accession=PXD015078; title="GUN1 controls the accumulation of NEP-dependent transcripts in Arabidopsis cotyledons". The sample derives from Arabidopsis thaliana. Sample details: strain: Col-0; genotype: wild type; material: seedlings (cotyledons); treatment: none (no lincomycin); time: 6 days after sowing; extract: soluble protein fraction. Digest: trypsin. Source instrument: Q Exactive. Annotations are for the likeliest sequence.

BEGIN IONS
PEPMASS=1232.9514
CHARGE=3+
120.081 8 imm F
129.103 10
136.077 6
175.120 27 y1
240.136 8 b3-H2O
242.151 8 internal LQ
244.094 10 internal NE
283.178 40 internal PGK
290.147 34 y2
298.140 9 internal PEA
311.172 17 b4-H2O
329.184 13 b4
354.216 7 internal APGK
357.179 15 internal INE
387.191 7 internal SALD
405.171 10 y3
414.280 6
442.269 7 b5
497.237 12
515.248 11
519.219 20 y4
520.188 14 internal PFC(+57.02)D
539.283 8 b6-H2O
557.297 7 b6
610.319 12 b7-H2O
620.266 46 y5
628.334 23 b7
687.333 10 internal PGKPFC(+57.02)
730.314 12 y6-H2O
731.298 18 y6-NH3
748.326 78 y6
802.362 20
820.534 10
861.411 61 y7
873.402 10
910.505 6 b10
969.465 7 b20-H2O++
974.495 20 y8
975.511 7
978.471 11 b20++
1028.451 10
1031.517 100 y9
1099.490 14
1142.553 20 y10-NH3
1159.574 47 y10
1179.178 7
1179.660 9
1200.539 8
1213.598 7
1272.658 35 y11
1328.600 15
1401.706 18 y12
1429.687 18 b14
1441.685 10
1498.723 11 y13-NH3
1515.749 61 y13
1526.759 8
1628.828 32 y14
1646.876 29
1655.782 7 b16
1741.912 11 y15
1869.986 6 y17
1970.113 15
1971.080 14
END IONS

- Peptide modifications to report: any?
  Yes. Modification list: carbamidomethylation on C13.

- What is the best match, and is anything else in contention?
  GLSALDAPGKPFC(+57.02)DPEATGALINELQGLIQTNDDR (99%)